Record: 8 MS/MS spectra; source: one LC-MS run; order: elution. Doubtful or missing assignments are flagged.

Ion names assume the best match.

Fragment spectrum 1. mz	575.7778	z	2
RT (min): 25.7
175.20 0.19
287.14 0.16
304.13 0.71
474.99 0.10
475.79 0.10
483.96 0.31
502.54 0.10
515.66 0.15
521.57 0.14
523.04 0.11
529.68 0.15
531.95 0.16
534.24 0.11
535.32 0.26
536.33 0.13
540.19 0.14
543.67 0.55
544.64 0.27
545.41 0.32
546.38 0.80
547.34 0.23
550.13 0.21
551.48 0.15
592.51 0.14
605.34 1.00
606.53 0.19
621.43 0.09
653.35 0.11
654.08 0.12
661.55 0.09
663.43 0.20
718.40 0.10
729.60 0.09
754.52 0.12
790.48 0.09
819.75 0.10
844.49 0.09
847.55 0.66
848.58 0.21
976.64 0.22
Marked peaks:
* 175.20 = y1 +R
* 304.13 = y2 +E
* 546.38 = y4 +LE
* 790.48 = y6 +ED
* 605.34 = b4
* 718.40 = b5 +L
* 847.55 = b6 +E
* 976.64 = b7 +E
* 547.34 = y4 isotope
* 606.53 = b4 isotope
* 848.58 = b6 isotope
Proposed peptide: [Carbamidomethyl]-RFEDLEER, probability 0.65; else none of these, probability 0.35

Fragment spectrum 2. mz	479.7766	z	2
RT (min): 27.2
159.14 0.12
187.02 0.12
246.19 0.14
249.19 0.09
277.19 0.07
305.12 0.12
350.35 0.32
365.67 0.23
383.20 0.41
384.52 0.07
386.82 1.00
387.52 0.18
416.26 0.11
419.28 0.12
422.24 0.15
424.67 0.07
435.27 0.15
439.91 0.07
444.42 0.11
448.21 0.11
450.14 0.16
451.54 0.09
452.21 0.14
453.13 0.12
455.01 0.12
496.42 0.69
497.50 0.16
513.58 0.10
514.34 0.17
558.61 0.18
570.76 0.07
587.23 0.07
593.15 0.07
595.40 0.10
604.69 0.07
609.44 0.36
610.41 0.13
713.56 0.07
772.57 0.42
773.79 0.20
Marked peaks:
* 246.19 = y2 +AR
* 383.20 = y3 +H
* 496.42 = y4 +L
* 609.44 = y5 +I
* 772.57 = y6 +Y
* 386.82 = y6^2
* 187.02 = b2 +SV
* 350.35 = b3 +Y
* 713.56 = b6 +ILH
* 159.14 = a2
* 497.50 = y4 isotope
* 610.41 = y5 isotope
Proposed peptide: SVYILHAR, probability 0.99
Calculated monoisotopic mass: 957.5396 Da; Bond coverage: 5 of 7; Protein's organism: Gallus gallus; Cleavage: one end was not made by the enzyme

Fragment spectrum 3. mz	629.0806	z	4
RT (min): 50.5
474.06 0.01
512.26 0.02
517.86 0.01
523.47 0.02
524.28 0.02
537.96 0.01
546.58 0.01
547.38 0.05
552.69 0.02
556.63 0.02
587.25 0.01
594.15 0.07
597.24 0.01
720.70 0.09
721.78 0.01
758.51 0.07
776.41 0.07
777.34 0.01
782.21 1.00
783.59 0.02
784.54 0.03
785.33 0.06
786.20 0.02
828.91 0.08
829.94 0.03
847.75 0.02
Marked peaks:
* 720.70 = y12^2
* 784.54 = y13^2 +Q
* 776.41 = b8
* 782.21 = b15^2
* 758.51 = b8-H2O
* 777.34 = b8 isotope
Proposed peptide: [Carbamidomethyl]-AVAGSHPVAVQC[Carbamidomethyl]QEAQLVVTVHR, probability 0.20; else AVAGSH[Carbamidomethyl]PVAVQC[Carbamidomethyl]QEAQLVVTVHR, probability 0.15; else none of these, probability 0.65
Too few site-determining ions to place the modification firmly.

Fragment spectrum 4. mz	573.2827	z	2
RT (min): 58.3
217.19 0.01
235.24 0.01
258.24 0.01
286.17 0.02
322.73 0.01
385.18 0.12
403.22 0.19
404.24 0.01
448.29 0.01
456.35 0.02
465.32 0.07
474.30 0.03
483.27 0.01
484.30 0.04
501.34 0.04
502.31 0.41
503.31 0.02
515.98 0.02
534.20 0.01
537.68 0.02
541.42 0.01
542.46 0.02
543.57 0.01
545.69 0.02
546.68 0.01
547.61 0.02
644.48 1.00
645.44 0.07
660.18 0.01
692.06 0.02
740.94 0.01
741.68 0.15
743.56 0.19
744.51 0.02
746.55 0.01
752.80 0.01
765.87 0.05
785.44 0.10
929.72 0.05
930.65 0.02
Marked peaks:
* 644.48 = y6
* 743.56 = y7 +V
* 929.72 = y8 +W
* 465.32 = y8^2
* 403.22 = b3 +N[Deamidated]TW
* 502.31 = b4 +V
* 385.18 = b3-H2O
* 484.30 = b4-H2O
* 474.30 = a4
* 404.24 = b3 isotope
* 503.31 = b4 isotope
* 645.44 = y6 isotope
* 744.51 = y7 isotope
* 930.65 = y8 isotope
Proposed peptide: N[Deamidated]TWVPVEGSR, probability 0.98
Calculated monoisotopic mass: 1144.5513 Da; Bond coverage: 3 of 9; Protein's organism: Gallus gallus

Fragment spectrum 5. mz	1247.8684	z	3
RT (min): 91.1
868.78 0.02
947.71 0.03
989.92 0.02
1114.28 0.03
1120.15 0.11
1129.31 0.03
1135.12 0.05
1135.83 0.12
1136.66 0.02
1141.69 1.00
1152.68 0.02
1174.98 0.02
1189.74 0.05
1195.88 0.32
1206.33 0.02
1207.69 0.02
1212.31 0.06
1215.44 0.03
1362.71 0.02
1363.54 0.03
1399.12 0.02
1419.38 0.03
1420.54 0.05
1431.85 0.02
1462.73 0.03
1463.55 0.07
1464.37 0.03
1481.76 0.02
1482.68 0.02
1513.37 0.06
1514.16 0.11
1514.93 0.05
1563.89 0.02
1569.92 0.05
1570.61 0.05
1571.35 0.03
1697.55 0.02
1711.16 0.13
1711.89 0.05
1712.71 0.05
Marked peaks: none
Proposed peptide: unidentified

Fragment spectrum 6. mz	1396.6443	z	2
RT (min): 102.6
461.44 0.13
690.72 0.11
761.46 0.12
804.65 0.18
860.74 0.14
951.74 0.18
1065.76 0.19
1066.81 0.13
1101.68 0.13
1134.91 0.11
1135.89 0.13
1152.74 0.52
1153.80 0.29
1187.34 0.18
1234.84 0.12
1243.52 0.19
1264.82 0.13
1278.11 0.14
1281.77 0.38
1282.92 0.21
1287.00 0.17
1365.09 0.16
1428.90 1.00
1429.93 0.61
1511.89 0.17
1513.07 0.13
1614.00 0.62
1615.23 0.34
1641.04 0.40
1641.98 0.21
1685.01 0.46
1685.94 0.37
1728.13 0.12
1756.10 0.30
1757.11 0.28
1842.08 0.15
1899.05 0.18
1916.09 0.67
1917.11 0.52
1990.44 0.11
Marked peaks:
* 461.44 = y4
* 690.72 = y6 +TQ
* 804.65 = y7 +N
* 951.74 = y8 +F
* 1065.76 = y9 +N
* 1152.74 = y10 +S
* 1281.77 = y11 +E
* 1428.90 = y12 +F
* 1614.00 = y13 +K[Carbamidomethyl]
* 1685.01 = y14 +A
* 1756.10 = y15 +A
* 1916.09 = y16 +C[Carbamidomethyl]
* 1243.52 = y21^2
* 1287.00 = y22^2 +S
* 1511.89 = b13
* 1641.04 = b14 +E
* 1728.13 = b15 +S
* 1842.08 = b16 +N
* 1264.82 = y11-NH3
* 1899.05 = y16-NH3
* 761.46 = b7-NH3
* 860.74 = b8-NH3
* 1066.81 = y9 isotope
* 1153.80 = y10 isotope
* 1282.92 = y11 isotope
* 1429.93 = y12 isotope
* 1513.07 = b13 isotope
* 1641.98 = b14 isotope
* 1685.94 = y14 isotope
* 1757.11 = y15 isotope
* 1917.11 = y16 isotope
Proposed peptide: GYSLGNWVC[Carbamidomethyl]AAK[Carbamidomethyl]FESNFNTQATNR, probability 0.90
Calculated monoisotopic mass: 2791.2773 Da; Bond coverage: 14 of 23; Protein's organism: Gallus gallus

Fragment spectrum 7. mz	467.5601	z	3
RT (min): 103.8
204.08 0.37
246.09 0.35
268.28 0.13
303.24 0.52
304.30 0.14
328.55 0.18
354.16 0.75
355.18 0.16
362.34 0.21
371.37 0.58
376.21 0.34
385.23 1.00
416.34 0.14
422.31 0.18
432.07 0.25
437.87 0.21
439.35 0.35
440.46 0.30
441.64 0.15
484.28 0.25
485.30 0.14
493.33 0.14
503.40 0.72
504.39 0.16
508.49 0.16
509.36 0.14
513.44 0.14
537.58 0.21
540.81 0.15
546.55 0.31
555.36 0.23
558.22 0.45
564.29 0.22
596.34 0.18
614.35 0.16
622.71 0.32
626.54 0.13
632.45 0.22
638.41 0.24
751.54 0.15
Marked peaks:
* 204.08 = y2 +GK
* 303.24 = y3 +V
* 416.34 = y4 +L
* 503.40 = y5 +S
* 632.45 = y6 +E
* 564.29 = y11^2
* 328.55 = b6^2
* 493.33 = b9^2 +IES
* 376.21 = b7-H2O^2
* 484.28 = b9-H2O^2
* 540.81 = b10-H2O^2
* 246.09 = a2
* 385.23 = b7^2 or a3
* 504.39 = y5 isotope
Proposed peptide: C[Carbamidomethyl]LDGSVIESLVGK plus an aluminium ion in place of three protons (+23.958 Da), site not determined, probability 0.90
Protein's organism: Gallus gallus

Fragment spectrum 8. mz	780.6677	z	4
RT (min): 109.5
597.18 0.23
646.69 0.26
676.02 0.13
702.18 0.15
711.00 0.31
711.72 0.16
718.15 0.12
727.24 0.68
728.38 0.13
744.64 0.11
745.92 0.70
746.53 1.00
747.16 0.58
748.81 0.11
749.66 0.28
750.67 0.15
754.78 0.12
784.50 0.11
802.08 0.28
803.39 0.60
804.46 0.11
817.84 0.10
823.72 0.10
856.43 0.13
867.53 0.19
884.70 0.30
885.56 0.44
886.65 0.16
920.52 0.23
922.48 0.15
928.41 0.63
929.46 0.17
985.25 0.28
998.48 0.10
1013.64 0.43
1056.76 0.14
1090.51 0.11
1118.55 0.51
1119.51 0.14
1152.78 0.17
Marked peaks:
* 823.72 = y7
* 920.52 = y8 +P
* 597.18 = y10^2 +SK[Carbamidomethyl]
* 646.69 = y11^2 +V
* 711.00 = y12^2 +E
* 803.39 = y14^2 +LA
* 884.70 = y15^2 +Y
* 928.41 = y16^2 +S
* 676.02 = y18^3 +GL
* 1118.55 = y20^2 +PL
* 745.92 = y20^3
* 784.50 = b8
* 885.56 = b9 +T
* 1152.78 = b12 +PLG
* 867.53 = b9-H2O
* 749.66 = b15-H2O^2
* 886.65 = b9 isotope
Proposed peptide: APDC[Carbamidomethyl]GGILTPLGLSYLAEVSK[Carbamidomethyl]PHAEVVLR, probability 0.25; else APDC[Carbamidomethyl]GGILTPLGLSYLAEVSKPH[Carbamidomethyl]AEVVLR, probability 0.05; else none of these, probability 0.70
Too few site-determining ions to place the modification firmly.

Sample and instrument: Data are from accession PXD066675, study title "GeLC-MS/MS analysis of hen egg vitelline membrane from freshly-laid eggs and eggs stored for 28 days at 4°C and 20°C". Taxonomy: Gallus gallus. The study asks how the proteome of the hen egg vitelline membrane changes during 28 days of egg storage at 4 °C and at 20 °C. Membranes from freshly laid eggs and from stored eggs were pooled (six pools of four eggs per condition) and analysed by label-free GeLC-MS/MS in technical triplicate. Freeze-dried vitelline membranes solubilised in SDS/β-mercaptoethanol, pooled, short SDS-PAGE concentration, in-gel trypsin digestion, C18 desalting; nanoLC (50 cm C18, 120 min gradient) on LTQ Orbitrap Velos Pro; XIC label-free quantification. Conditions of this sample: strain: Lohmann Tradition laying hens; material: egg vitelline membrane; time: 28 days storage; treatment: storage at 4 °C. Cleaved with trypsin. Instrument for these spectra: LTQ Orbitrap Velos. Fragment tolerance: 0.5 m/z.